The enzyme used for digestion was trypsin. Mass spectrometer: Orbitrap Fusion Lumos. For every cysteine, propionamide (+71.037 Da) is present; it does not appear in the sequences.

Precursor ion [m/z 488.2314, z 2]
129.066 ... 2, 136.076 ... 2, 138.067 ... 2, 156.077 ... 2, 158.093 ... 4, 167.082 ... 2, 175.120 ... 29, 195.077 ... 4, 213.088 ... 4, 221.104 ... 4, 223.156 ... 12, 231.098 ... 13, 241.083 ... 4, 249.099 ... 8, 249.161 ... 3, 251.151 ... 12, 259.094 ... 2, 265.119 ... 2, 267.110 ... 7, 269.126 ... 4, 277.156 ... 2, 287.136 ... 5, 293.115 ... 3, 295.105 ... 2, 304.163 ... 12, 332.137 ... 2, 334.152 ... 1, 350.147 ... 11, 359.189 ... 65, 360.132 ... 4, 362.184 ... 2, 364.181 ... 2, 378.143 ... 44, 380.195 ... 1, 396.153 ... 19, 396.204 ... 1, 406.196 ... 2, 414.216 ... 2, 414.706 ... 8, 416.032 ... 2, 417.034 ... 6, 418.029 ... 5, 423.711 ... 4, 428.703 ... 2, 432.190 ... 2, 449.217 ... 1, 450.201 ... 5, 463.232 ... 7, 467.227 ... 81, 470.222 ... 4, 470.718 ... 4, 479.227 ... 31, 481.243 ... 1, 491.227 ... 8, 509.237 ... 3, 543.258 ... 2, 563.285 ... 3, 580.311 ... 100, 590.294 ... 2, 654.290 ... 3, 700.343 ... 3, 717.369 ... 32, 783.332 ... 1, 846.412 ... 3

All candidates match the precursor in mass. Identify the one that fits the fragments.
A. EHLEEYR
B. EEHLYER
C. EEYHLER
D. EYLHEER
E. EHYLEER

Best fit: B
How many b and y ions does each candidate match? 7 for A, 11 for B, 7 for C, 7 for D and 6 for E.

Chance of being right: 99%
Labelled peaks: 580.311 -> y4, 467.227 -> y3, 359.189 -> y5^2, 378.143 -> b3-H2O, 717.369 -> y5, 479.227 -> precursor-H2O^2, 175.120 -> y1, 396.153 -> b3, 231.098 -> a2, 304.163 -> y2, 251.151 -> int HL, 223.156 -> int HL-CO, 249.099 -> int EH-H2O, 491.227 -> b4-H2O, 414.706 -> y6-H2O^2, 267.110 -> int EH, 450.201 -> y3-NH3, 287.136 -> y2-NH3, 423.711 -> y6^2, 241.083 -> b2-H2O, 158.093 -> y1-NH3, 563.285 -> y4-NH3, 846.412 -> y6, 509.237 -> b4, 700.343 -> y5-NH3, 293.115 -> int YE, 654.290 -> b5-H2O, 249.161 -> int LY-CO, 406.196 -> int LYE, 543.258 -> int EHLY, 265.119 -> int YE-CO, 362.184 -> int EHL-H2O, 277.156 -> int LY, 259.094 -> b2, 136.076 -> immonium Y, 414.216 -> int HLY, 783.332 -> b6-H2O, 481.243 -> a4, 380.195 -> int EHL, 449.217 -> y3-H2O